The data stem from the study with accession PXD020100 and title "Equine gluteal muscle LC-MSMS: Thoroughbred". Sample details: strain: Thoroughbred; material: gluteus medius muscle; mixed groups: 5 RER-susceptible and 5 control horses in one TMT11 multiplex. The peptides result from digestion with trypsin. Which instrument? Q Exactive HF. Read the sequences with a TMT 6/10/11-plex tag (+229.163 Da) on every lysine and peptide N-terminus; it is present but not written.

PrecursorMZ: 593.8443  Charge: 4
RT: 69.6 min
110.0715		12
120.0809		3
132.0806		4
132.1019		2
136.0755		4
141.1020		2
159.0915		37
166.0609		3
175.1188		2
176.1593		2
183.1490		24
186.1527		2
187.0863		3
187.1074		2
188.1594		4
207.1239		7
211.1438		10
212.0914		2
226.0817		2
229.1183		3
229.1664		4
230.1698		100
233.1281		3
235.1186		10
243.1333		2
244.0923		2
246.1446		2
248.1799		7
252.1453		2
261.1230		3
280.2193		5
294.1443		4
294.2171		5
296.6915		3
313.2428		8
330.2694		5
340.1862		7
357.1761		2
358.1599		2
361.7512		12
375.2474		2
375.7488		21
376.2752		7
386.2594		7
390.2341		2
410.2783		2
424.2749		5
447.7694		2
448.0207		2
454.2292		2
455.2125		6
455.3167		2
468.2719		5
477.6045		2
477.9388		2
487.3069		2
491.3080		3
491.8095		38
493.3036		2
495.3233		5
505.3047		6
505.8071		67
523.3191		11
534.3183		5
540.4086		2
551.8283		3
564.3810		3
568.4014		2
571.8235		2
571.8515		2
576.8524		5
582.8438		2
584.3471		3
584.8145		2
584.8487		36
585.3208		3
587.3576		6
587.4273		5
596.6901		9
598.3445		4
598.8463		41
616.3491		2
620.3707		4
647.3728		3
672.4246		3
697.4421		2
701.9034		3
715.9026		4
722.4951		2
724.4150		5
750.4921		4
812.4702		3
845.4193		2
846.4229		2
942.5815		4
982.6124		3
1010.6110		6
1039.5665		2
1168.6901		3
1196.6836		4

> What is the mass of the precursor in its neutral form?
2371.348 Da, from (m/z − 1.00728) × 4.

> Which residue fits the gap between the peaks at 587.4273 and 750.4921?
Observed difference: 163.0648. Matching residue: tyrosine (Y). Residue mass: 163.0633.

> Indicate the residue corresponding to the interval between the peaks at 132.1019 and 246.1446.
Spacing 114.0427 -> asparagine (N), residue mass 114.0429.

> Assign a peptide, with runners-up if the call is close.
{"KYPYWPHKPIENL": "high"}

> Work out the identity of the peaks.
[(230.17, "cleaved tag"), (505.81, "b4²⁺"), (598.85, "b5²⁺"), (159.09, "Imm-W"), (375.75, "b2²⁺"), (110.07, "Imm-H"), (596.69, "b8³⁺"), (340.19, "internal PIE"), (1010.61, "b4"), (587.43, "b1"), (424.27, "b3²⁺"), (294.22, "b1²⁺"), (136.08, "Imm-Y"), (715.90, "b7²⁺"), (750.49, "b2"), (942.58, "y6"), (1196.68, "b5"), (1168.69, "a5"), (982.61, "a4"), (585.32, "y5"), (647.37, "b6²⁺"), (229.12, "y2-NH3"), (132.10, "y1"), (454.23, "internal PIEN"), (246.14, "y2"), (568.40, "internal KPI"), (697.44, "internal KPIE"), (477.94, "b7³⁺+i"), (477.60, "b7³⁺"), (722.50, "a2"), (357.18, "y3-H2O"), (358.16, "y3-NH3")]

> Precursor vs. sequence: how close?
The calculated m/z is 593.8488, so the error is -7.6 ppm.